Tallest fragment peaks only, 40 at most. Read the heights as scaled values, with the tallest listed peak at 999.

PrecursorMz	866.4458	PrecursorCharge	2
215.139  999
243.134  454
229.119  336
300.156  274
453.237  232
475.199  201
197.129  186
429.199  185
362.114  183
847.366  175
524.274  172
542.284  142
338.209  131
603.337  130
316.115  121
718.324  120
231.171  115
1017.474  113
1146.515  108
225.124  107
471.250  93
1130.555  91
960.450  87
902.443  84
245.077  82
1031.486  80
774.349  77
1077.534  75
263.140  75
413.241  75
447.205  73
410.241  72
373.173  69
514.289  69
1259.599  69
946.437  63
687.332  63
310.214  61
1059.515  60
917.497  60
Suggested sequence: EIIDALC[Carbamidomethyl]SNLKDEVL [secure, 99%]
Mods: carbamidomethylation on C7
Matched intensity: 69%
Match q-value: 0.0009
Species: Caenorhabditis elegans
Precursor neutral mass: 1730.877 Da
Assignments:
a2 215.139
b2 243.134
int. ID 229.119
int. IDA 300.156
b4-H2O 453.237
int. LC[Carbamidomethyl]SN 475.199
int. C[Carbamidomethyl]SN 362.114
b5-H2O 524.274
b5 542.284
b3-H2O 338.209
y5 603.337
y2 231.171
b2-H2O 225.124
b4 471.250
b8 902.443
int. DE 245.077
y9 1077.534
int. IIDA 413.241
int. KDE 373.173
a5 514.289
y9-H2O 1059.515
y8 917.497

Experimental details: The biological material was derived from Caenorhabditis elegans. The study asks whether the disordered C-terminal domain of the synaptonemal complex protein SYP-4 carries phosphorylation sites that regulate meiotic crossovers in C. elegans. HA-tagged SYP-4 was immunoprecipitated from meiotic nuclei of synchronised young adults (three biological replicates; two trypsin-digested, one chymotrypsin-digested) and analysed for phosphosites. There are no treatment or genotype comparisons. Sample details: strain: syp-4::ha(ie29); gfp::cosa-1(meIs8); genotype: HA-tagged SYP-4, GFP-tagged COSA-1; material: meiotic nuclei from germline; time: young adult (48 hours after L1); medium: peptone-enriched nematode growth medium with E. coli OP50; treatment: bait: anti-HA antibody (SYP-4::HA); extract: anti-HA immunoprecipitation, in-gel digestion. The proteins had been digested by chymotrypsin.